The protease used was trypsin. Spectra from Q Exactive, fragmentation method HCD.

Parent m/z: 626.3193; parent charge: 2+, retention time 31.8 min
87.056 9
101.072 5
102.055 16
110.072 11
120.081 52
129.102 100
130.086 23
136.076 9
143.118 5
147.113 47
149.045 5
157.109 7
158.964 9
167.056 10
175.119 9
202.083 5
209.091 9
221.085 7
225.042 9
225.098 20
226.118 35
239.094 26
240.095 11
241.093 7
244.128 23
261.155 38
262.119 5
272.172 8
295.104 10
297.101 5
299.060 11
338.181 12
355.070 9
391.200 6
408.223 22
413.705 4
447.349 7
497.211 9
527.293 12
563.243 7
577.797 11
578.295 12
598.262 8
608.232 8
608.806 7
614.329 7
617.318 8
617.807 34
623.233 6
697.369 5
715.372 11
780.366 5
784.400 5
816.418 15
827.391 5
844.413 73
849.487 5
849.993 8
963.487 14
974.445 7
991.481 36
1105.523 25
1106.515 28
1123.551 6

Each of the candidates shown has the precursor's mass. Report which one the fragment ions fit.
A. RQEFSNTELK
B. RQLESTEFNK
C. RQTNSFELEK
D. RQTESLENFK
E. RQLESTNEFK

Candidate B.

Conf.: very strong
Peak assignments: {"y1": 147.113, "y2": 261.155, "y3": 408.223, "b4": 527.293, "b5": 614.329, "b6": 715.372, "b7": 844.413, "b8": 991.481, "b9": 1105.523, "y1-18": 129.102, "y1-17": 130.086, "y2-17": 244.128, "y3-17": 391.200, "b7-17": 827.391, "b7-18^2": 413.705, "a7": 816.418, "a8": 963.487, "parent-18^2": 617.318, "parent-17^2": 617.807, "internal FN": 262.119, "imm N": 87.056, "imm Q": 101.072, "imm E": 102.055, "imm F": 120.081}